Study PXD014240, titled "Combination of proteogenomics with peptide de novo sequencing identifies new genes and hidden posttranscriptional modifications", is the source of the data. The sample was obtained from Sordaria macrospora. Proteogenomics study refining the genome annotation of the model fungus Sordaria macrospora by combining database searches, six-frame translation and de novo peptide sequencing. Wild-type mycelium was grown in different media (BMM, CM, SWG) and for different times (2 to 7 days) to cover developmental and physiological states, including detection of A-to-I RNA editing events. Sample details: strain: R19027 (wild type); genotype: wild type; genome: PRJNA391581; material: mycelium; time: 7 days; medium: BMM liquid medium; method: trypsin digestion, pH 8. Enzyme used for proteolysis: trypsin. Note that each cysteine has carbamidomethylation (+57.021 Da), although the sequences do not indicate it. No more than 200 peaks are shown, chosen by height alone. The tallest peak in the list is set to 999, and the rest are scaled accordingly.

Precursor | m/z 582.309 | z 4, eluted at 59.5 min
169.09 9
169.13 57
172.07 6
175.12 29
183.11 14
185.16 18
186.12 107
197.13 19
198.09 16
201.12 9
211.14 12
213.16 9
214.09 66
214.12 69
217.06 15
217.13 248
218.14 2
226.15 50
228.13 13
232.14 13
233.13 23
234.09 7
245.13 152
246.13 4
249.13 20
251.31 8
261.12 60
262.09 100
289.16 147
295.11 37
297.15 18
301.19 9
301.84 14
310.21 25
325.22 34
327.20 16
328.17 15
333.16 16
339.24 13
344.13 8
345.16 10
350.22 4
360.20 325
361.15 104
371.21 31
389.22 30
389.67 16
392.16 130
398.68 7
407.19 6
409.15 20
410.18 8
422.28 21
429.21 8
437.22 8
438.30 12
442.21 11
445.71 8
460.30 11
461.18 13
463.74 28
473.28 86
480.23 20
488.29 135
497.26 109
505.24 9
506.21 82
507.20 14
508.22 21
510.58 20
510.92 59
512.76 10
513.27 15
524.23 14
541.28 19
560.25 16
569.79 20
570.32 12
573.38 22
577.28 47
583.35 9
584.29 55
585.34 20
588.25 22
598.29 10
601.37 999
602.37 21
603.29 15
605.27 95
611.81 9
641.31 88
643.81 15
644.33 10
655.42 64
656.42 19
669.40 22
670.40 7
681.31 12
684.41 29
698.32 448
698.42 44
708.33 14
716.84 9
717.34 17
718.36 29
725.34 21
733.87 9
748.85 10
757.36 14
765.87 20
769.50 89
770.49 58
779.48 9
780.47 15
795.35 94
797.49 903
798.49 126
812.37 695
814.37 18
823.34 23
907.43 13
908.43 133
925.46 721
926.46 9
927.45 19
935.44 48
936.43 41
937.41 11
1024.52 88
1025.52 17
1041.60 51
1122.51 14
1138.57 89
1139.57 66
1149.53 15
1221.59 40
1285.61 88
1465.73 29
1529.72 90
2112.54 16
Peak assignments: 175.12: y1 | 232.14: y2 | 289.16: y3 | 360.20: y4 | 497.26: y5 | 249.13: y5²⁺ | 584.29: y6 | 641.31: y7 | 698.32: y8 | 812.37: y9 | 925.46: y10 | 1024.52: y11 | 512.76: y11²⁺ | 1138.57: y12 | 569.79: y12²⁺ | 1285.61: y13 | 429.21: y13³⁺ | 716.84: y14²⁺ | 1529.72: y15 | 510.58: y15³⁺ | 226.15: b2 | 389.22: b3 | 488.29: b4 | 601.37: b5 | 301.19: b5²⁺ | 698.42: b6 | 797.49: b7 | 1041.60: b9 | 480.23: y5-NH3 | 681.31: y8-NH3 | 795.35: y9-NH3 | 908.43: y10-NH3 | 708.33: y14-NH3²⁺ | 1465.73: y15-CH4SO | 371.21: b3-H2O | 779.48: b7-H2O | 780.47: b7-NH3 | 573.38: a5 | 769.50: a7 | 169.13: int PV-CO | 172.07: int NG | 185.16: int VL-CO | 186.12: int NV-CO | 197.13: int PV | 211.14: int LP | 213.16: int VL | 214.12: int NV | 217.13: int PF-CO | 228.13: int LN | 233.13: int PY-CO | 234.09: int M[Oxidation]N-CO | 245.13: int PF | 261.12: int PY | 262.09: int M[Oxidation]N | 295.11: int FM[Oxidation] | 310.21: int VLP | 327.20: int NVL | 361.15: int M[Oxidation]NV | 392.16: int PFM[Oxidation] | 409.15: int FM[Oxidation]N | 473.28: int PYVL | 506.21: int PFM[Oxidation]N | 508.22: int FM[Oxidation]NV | 605.27: int PFM[Oxidation]NV | 669.40: int PYVLPV | 718.36: int PFM[Oxidation]NVL | 218.14: int PF-CO 13C | 246.13: int PF 13C | 602.37: b5 13C | 670.40: int PYVLPV 13C | 798.49: b7 13C | 926.46: y10 13C | 1025.52: y11 13C | 1139.57: y12 13C
Ranked matches:
#1 KPYVLPVPFM[Oxidation]NVLNGGSHAGGR (confidence 99%)
PTMs: oxidation on M10 | Calculated mass: 2325.2052 Da | Neutral mass: 2325.207 Da | Residues the ladder does not order: K1-P2